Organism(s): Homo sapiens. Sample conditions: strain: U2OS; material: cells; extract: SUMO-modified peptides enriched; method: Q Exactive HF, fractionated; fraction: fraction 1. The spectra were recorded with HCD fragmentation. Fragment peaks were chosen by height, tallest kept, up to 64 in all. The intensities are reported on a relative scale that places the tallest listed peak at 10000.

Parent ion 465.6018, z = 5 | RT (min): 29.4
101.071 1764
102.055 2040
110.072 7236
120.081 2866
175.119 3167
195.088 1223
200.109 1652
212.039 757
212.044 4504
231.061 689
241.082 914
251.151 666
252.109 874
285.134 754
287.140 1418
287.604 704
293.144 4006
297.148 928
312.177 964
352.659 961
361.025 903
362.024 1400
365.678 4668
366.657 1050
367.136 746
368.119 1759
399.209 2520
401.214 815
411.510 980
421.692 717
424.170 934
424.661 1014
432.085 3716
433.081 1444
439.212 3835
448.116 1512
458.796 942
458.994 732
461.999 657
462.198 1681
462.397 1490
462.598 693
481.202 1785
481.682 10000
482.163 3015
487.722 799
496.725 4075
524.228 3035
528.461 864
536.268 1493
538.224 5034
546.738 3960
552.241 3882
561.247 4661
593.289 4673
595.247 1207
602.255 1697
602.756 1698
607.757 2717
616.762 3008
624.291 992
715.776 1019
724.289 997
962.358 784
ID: GGHDDLHDDLQEDFHGHSHR
Assignment confidence: confident, 99%
Other contenders: none in contention
Mods: none; Formula: C96H134N34O35; Calculated monoisotopic mass: 2322.9751 Da; Error: -1.1 ppm; Explained intensity: 74%; Source protein: Zinc transporter SLC39A7 (SLC39A7, Q92504); Location: 29-48; Order not shown by the fragments: G1-H3
Fragment annotation: 175.119 = y1 | 312.177 = y2 | 399.209 = y3 | 200.109 = y3²⁺ | 536.268 = y4 | 593.289 = y5 | 297.148 = y5²⁺ | 365.678 = y6²⁺ | 439.212 = y7²⁺ | 293.144 = y7³⁺ | 496.725 = y8²⁺ | 561.247 = y9²⁺ | 252.109 = b3 | 367.136 = b4 | 482.163 = b5 | 595.247 = b6 | 366.657 = b7²⁺ | 424.170 = b8²⁺ | 962.358 = b9 | 481.682 = b9²⁺ | 538.224 = b10²⁺ | 602.255 = b11²⁺ | 724.289 = b13²⁺ | 487.722 = y8-H2O²⁺ | 552.241 = y9-H2O²⁺ | 616.762 = y10-NH3²⁺ | 715.776 = b13-NH3²⁺ | 461.999 = precursor-H2O⁵⁺ | 462.198 = precursor-NH3⁵⁺ | 195.088 = internal GH | 231.061 = internal DD | 251.151 = internal LH | 285.134 = internal FH | 368.119 = internal HDD | 481.202 = internal HDDL | 101.071 = imm(Q) | 102.055 = imm(E) | 110.072 = imm(H) | 120.081 = imm(F) | 462.397 = precursor-NH3⁵⁺ iso1 | 462.598 = precursor-NH3⁵⁺ iso2 | 602.756 = b11²⁺ iso1